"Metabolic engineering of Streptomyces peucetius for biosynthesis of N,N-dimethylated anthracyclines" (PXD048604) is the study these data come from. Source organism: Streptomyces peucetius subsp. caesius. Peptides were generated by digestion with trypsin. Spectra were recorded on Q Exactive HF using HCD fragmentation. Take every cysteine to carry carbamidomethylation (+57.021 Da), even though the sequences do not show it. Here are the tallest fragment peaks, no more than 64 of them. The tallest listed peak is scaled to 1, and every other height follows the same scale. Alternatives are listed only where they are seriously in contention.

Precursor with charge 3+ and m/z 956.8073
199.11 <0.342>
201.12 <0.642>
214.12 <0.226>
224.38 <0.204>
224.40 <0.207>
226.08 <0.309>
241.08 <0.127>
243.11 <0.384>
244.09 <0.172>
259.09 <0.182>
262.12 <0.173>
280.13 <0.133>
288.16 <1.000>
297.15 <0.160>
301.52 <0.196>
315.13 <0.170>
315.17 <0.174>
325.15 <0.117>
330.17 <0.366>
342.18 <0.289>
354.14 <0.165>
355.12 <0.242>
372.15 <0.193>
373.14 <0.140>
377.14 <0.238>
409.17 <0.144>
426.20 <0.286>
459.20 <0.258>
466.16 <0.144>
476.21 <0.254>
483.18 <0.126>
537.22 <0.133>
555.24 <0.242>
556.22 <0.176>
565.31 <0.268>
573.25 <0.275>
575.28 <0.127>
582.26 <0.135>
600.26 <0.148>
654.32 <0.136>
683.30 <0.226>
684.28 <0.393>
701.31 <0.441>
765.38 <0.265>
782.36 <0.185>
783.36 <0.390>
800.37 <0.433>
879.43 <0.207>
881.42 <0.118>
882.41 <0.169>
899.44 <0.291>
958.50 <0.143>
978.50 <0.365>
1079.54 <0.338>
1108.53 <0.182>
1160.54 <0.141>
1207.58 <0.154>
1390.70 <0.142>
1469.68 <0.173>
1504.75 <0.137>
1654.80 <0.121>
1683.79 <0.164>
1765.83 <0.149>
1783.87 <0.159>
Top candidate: SLEENQVVNFDVTQGPKGPQAENVTPA (90%)
PTMs: none | Molecular formula: C123H194N34O45 | Monoisotopic mass: 2867.3937 Da | Mass error: +2.2 ppm | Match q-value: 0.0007 | From protein: Cold-shock protein (OGH68_21120, A0ABY6ICN0) | Protein's organism: Streptomyces peucetius | Observed mass: 2867.400 Da
Peak labels: y_3 = 288.16; b_2 = 201.12; b_6 = 701.31; b_7 = 800.37; b_6-17 = 684.28; b_7-17 = 783.36; b_3 = 330.17; b_8 = 899.44; internal-NQV = 342.18; internal-PQAE = 426.20; b_5 = 573.25; b_4 = 459.20; internal-VNFD = 476.21; b_5-18 = 555.24; internal-EEN-18 = 355.12; internal-NFD = 377.14; b_6-18 = 683.30; internal-ENQ = 372.15; b_7-18 = 782.36; b_5-17 = 556.22; internal-NVT = 315.17; internal-AEN = 315.13; b_8-17 = 882.41; internal-ENQ-18 = 354.14; internal-PQA = 297.15; b_10 = 1160.54; internal-EEN = 373.14; b_8-18 = 881.42